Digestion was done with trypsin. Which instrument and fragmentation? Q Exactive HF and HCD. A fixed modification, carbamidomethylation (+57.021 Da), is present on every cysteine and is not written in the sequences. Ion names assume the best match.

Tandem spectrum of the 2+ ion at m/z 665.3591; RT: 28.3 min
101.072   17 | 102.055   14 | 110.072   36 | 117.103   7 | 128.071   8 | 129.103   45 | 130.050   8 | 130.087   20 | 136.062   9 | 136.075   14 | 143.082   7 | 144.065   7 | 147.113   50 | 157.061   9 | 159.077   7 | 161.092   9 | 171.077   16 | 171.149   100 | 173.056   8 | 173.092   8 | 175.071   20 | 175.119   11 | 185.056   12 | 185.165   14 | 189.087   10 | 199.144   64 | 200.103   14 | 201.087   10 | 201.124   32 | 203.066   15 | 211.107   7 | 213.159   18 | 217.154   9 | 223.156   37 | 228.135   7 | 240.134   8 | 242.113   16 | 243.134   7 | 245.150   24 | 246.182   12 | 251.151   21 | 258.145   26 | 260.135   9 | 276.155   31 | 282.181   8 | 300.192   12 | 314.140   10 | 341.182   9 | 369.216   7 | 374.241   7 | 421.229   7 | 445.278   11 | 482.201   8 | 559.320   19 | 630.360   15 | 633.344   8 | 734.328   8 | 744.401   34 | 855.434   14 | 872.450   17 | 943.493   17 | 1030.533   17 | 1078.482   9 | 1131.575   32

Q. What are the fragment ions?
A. 101.07 Q immonium | 129.10 y1-H2O | 130.09 y1-NH3 | 147.11 y1 | 159.08 internal SA | 161.09 internal TS-CO | 171.08 internal TS-H2O | 171.15 a2 | 189.09 internal TS | 199.14 b2 | 200.10 internal AQ | 201.12 internal VT | 228.14 internal QV | 246.18 y2 | 282.18 b3-H2O | 300.19 b3 | 369.22 b4-H2O | 374.24 y3 | 445.28 y4 | 559.32 y5 | 630.36 y6 | 744.40 y7 | 855.43 y8-NH3 | 943.49 y9 | 1030.53 y10 | 1131.58 y11

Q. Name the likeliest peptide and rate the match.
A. VVTSAQNANAQVK
ID confidence: 0.99